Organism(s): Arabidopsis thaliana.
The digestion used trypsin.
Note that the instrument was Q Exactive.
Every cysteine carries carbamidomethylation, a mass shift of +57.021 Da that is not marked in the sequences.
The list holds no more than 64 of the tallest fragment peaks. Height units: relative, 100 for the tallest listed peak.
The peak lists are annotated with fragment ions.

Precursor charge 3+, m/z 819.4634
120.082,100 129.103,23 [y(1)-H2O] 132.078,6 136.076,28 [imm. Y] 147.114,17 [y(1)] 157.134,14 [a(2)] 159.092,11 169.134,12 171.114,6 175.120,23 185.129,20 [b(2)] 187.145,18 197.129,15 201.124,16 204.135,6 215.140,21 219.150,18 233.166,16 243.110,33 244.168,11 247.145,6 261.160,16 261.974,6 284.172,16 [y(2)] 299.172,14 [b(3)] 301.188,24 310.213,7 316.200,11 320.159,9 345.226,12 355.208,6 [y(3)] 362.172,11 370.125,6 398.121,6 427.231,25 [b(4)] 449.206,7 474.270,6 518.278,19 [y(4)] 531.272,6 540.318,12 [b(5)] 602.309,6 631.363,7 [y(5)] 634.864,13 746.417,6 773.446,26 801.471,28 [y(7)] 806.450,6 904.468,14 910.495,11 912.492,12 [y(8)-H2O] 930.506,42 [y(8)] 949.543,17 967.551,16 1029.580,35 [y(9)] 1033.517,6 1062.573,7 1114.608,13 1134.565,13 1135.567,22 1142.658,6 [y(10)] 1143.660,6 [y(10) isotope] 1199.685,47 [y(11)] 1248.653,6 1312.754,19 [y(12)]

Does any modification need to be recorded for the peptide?
None.

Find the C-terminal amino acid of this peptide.
That is lysine (K).

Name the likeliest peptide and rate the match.
LANQITIASTMLGLVEGLIYAHK 99%

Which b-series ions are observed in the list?
b2, b3, b4 and b5.